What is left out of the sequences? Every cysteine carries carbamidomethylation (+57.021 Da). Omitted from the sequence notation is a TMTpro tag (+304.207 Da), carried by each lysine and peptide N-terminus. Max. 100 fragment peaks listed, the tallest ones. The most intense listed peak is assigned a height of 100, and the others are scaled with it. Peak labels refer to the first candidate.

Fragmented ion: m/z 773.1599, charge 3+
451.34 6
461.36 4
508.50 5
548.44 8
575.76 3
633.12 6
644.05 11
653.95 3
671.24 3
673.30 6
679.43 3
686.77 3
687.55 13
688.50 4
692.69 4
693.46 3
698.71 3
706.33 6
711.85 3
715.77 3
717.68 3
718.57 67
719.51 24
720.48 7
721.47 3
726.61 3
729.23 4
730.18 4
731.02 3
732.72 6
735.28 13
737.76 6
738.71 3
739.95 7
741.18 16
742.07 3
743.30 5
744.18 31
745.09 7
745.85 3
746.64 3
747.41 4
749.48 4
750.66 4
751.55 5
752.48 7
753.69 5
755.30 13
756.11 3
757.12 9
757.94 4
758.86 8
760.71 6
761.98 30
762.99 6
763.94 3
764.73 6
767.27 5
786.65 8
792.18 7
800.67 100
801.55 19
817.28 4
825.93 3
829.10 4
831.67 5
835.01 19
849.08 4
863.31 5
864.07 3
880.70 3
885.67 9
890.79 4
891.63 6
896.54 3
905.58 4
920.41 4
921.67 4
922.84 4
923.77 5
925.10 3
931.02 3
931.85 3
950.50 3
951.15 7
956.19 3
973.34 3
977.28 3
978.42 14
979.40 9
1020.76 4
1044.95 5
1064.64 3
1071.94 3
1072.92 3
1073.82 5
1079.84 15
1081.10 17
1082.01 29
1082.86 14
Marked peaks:
b9++: 800.67
y4+: 718.57
b8++: 744.18
y4+ iso1: 719.51
b7++: 687.55
b6++: 644.05
y1+: 451.34
b3+: 921.67
Best candidate: ALKPMHSLIPLGK (prob. 99%)
PTMs: only the fixed ones | Cleavages seen: 6 of 12 | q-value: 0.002 | Source protein: Lipopolysaccharide-responsive and beige-like anchor protein (LRBA, P50851) | Location: 1471-1483 | Species: Homo sapiens | Residues the ladder does not order: A1-K3, P4-H6, P10-G12

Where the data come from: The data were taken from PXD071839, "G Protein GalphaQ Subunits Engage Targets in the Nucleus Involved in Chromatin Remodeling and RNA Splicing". Sample origin: Homo sapiens. Biotin labeling (500 µM, 1 h), streptavidin pulldown, on-bead trypsin digestion, TMT10plex labeling, high-pH reversed-phase fractionation into 8 fractions; nano-LC C18 on Orbitrap Fusion with multinotch SPS-MS3; Proteome Discoverer 2.4. Experimental condition: strain: HEK293A; material: cells; extract: streptavidin pulldown of biotinylated proteins; multiplexed conditions: Galphaq(Q209L)-TurboID, Galphaq(wild type)-TurboID, TurboID-CaaX control. The digest was prepared with trypsin. Instrument = Orbitrap Fusion; fragmentation = CID. Expect fragment mass errors of up to 0.5 m/z.